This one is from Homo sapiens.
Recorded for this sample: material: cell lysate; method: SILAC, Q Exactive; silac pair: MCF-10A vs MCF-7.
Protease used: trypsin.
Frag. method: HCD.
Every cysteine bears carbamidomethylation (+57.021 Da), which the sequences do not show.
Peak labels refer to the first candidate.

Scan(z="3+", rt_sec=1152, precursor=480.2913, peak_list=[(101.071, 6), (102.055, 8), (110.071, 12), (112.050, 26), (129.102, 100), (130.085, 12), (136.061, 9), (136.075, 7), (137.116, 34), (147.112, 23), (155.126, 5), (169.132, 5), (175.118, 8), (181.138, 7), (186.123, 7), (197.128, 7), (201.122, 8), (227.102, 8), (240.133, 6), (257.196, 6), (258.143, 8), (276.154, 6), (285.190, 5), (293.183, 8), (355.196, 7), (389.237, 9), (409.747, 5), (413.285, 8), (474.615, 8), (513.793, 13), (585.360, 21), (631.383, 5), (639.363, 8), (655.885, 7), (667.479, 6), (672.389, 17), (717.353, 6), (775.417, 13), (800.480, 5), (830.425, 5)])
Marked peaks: 147.112: y1 +K, 276.154: y2 +E, 389.237: y3 +L, 585.360: y5 +PV, 293.183: y5++, 672.389: y6 +S, 800.480: y7 +K, 513.793: y9++ +PE, 655.885: y12++ +KGV, 257.196: b2 +KK, 129.102: b2++, 413.285: b4 +GV, 130.085: y1-NH3, 258.143: y2-H2O, 474.615: precursor-NH3+++, 169.132: internal VP-CO, 186.123: internal KG, 197.128: internal VP, 227.102: internal PE, 285.190: internal KGV, 355.196: internal PEK, 102.055: E immonium
Peptide: KKGVPEKSPVLEK
Probability correct: 99%
Runners-up: none
Modifications: none
Bond coverage: 9 of 12
Source protein: Ladinin-1 (LAD1, O00515)
Protein positions: 170-182
Protein's organism: Homo sapiens
Neutral mass: 1437.852 Da
Residues the ladder does not order: G3-V4, P5-E6, P9-V10